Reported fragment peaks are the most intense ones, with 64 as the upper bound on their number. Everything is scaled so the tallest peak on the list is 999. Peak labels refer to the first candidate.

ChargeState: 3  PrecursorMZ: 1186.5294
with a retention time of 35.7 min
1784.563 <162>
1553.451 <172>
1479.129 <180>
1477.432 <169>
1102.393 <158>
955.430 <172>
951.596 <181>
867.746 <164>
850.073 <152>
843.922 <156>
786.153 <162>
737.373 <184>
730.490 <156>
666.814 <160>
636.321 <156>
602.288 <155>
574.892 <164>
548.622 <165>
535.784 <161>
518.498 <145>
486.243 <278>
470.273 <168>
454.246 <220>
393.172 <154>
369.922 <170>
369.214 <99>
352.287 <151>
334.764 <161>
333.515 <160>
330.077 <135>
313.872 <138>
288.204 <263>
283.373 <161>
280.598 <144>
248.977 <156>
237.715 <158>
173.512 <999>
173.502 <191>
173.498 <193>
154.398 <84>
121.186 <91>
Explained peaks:
ion	m/z
y2	288.204
b4	636.321
b5	737.373
b7^2	486.243
b8^2	535.784
Plausible peptides:
1. (tmt)-TAM(ox)STPHVAEPAENEQDEQDENGAEASADLR 0.60

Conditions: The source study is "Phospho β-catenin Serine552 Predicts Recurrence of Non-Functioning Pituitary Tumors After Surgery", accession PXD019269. organism=Homo sapiens. The peptides result from digestion with trypsin. These are HCD spectra acquired on LTQ Orbitrap.